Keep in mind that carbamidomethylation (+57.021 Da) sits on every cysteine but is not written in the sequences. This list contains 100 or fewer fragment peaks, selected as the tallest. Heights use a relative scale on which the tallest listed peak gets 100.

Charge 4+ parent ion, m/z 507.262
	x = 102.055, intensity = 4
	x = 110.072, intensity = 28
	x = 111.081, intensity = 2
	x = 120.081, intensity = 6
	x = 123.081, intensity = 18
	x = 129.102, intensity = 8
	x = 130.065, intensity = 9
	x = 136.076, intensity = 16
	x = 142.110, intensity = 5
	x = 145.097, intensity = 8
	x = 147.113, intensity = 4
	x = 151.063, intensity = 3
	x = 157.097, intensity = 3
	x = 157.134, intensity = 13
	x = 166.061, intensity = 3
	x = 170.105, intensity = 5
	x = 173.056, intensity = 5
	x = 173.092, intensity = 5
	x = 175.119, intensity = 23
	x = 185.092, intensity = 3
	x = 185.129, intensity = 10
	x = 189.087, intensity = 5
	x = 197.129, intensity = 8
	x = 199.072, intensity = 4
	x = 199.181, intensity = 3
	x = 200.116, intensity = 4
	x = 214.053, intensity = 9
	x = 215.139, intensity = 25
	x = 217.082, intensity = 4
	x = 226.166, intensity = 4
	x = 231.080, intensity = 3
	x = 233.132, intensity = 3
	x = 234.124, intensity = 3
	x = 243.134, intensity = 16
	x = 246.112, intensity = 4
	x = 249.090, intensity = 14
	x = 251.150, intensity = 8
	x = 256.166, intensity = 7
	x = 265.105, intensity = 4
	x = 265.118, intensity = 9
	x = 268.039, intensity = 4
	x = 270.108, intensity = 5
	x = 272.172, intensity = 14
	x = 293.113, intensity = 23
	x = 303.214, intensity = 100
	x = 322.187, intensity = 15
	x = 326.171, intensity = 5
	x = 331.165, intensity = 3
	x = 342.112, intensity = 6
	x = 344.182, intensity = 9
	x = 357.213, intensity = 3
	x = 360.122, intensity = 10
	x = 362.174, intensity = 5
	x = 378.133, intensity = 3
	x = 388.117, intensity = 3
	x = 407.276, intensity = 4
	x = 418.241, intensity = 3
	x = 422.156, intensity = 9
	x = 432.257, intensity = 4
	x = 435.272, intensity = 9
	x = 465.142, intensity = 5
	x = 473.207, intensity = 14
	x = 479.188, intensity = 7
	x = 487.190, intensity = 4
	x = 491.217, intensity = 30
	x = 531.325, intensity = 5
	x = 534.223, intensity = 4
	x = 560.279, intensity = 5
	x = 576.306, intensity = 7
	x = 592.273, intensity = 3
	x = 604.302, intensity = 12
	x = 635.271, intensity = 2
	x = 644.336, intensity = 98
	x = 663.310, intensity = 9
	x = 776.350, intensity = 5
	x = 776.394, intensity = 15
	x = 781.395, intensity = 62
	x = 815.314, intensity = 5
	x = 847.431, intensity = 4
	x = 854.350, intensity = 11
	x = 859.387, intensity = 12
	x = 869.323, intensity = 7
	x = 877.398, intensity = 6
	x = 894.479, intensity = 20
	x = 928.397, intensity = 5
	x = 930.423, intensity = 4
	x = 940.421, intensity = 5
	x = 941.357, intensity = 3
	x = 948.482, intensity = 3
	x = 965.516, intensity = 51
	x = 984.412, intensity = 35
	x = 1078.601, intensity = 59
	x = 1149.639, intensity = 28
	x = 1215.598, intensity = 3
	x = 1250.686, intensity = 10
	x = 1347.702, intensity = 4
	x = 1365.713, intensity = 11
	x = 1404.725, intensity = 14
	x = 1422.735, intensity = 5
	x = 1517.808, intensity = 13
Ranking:
#1 IETM[+15.9949]LGDTAIAIHPEDKR: confident, 99%
Modifications: oxidation on M4 | Chemical formula: C86H144N24O30S | Theoretical neutral mass: 2025.0201 Da | Intensity explained: 71%
Marked peaks:
303.214 y2
644.336 y5
781.395 y6
1078.601 y9
965.516 y8
491.217 b4
110.072 immonium H
1149.639 y10
215.139 a2
175.119 y1
894.479 y7
243.134 b2
322.187 internal-AIH
473.207 b4-H2O
249.090 internal-TM[+15.9949]
1404.725 y13-H2O
1517.808 y14-H2O
157.134 internal-AI-CO
604.302 b5
859.387 b8-H2O
1365.713 y12
1250.686 y11
360.122 internal-ETM[+15.9949]-H2O
185.129 internal-AI
435.272 internal-IAIH
344.182 b3
251.150 internal-IH
145.097 internal-TA-CO
256.166 internal-AIA
576.306 a5
479.188 internal-HPED
877.398 b8
362.174 internal-TM[+15.9949]L
189.087 internal-DT-CO
1422.735 y13
173.092 internal-TA
173.056 internal-GD
776.350 b7
326.171 b3-H2O
1347.702 y12-H2O
102.055 immonium E
217.082 internal-DT
199.072 internal-DT-H2O
930.423 b9-H2O
948.482 y8-NH3
378.133 internal-ETM[+15.9949]
357.213 internal-TAIA
418.241 y3
231.080 internal-TM[+15.9949]-H2O

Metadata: Derived from Nicotiana benthamiana. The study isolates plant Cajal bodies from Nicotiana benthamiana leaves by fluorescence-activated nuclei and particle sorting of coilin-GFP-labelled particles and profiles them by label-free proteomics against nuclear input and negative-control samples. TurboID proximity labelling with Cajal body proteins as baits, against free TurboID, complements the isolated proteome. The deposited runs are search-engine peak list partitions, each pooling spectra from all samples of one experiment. Formaldehyde-fixed leaves; FANS then FAPS of CoilinA-GFP particles, ultracentrifugation; or TurboID biotin labelling with streptavidin enrichment. SDS-PAGE in-gel digestion, C18 StageTips; nanoLC-MS/MS on Exploris 480 (top20 HCD) or Q Exactive HF (top7). Sample details: material: leaf; extract: streptavidin-enriched biotinylated proteins; treatment: biotin labelling; method: Q Exactive HF, top7; pooled peak list. Proteolytic enzyme: trypsin. Charge deconvolution was applied to those fragments whose charge was readable.